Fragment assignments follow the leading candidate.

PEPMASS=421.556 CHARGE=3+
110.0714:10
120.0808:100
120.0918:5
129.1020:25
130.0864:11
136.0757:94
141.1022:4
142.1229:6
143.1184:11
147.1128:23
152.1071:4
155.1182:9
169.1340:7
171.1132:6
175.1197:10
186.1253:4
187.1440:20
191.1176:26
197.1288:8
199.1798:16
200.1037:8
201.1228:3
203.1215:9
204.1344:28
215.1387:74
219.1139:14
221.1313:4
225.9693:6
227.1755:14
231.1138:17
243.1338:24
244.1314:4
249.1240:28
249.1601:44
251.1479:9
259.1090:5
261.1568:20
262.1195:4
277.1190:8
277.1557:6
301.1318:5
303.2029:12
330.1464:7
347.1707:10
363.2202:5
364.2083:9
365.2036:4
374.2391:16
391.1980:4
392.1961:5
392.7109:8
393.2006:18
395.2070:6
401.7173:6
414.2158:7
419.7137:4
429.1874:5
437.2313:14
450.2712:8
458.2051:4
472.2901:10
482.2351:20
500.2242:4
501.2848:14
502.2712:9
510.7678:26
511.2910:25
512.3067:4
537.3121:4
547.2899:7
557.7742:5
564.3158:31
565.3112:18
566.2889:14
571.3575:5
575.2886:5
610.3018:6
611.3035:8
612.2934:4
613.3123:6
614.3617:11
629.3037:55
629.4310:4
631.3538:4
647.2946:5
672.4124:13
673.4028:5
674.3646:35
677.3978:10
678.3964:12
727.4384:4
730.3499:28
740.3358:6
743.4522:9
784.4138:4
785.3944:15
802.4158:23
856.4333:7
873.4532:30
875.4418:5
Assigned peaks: imm(F) at 120.0808, imm(Y) at 136.0757, a2 at 215.1387, y5 at 674.3646, y7 at 873.4532, internal EF-28 at 249.1240, y8^2 at 510.7678, internal FA-28 at 191.1176, y4 at 511.2910, y1-18 at 129.1020, b2 at 243.1338, y6 at 802.4158, y1 at 147.1128, y2 at 261.1568, y6-17^2 at 393.2006, y3 at 374.2391, y6-17 at 785.3944, y9-18^2 at 566.2889, internal FA at 219.1139, y7^2 at 437.2313, y1-17 at 130.0864, internal FAQ at 347.1707, imm(H) at 110.0714, internal HL at 251.1479, internal AQ at 200.1037, internal EF at 277.1190, y7-17 at 856.4333, internal YHL at 414.2158, y6^2 at 401.7173, internal QYH at 429.1874, internal YH at 301.1318, internal EF-18 at 259.1090, y9^2 at 575.2886, y2-17 at 244.1314, internal AQYH at 500.2242
Ranking:
  LEFAQYHLNK (prob. 99%)
Modified residues: none; Formula: C59H87N15O16; Share of listed intensity explained: 54%; Measured neutral mass: 1261.646 Da

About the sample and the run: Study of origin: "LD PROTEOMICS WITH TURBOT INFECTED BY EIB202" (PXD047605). Taxon: Scophthalmus maximus. Recorded for this sample: material: liver lipid droplets; time: 48 hours post-injection; treatment: PBS injection (control). Protease used: trypsin. Spectra were acquired by HCD fragmentation; the instrument was Q Exactive HF.